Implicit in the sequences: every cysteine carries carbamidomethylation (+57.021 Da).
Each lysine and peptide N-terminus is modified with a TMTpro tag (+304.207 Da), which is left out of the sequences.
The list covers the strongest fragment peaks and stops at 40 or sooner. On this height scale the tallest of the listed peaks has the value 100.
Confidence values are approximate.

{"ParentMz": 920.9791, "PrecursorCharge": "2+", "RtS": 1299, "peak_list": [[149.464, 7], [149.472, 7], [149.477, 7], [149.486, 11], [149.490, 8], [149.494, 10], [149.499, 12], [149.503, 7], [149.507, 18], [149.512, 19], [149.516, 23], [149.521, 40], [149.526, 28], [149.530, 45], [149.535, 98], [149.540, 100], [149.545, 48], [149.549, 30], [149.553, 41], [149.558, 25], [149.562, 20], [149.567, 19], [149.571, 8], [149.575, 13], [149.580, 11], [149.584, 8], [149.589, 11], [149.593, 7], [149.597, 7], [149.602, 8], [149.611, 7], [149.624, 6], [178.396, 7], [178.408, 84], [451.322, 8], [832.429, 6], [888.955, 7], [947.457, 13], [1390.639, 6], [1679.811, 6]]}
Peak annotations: 451.322 -> y1 | 832.429 -> b5 | 947.457 -> b6 | 1390.639 -> b9
Candidate sequences:
#1 GGFHEDQWEK	good
Modifications: only the fixed ones
Bonds covered: 3 of 9
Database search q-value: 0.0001
Measured neutral mass: 1839.944 Da
Order not shown by the fragments: G1-E5, Q7-E9

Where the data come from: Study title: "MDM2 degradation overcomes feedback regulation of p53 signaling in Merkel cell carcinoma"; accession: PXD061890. Sample source (organism): Homo sapiens. Proteins were subjected to digestion with trypsin. Recorded with HCD fragmentation (instrument: Orbitrap Fusion Lumos).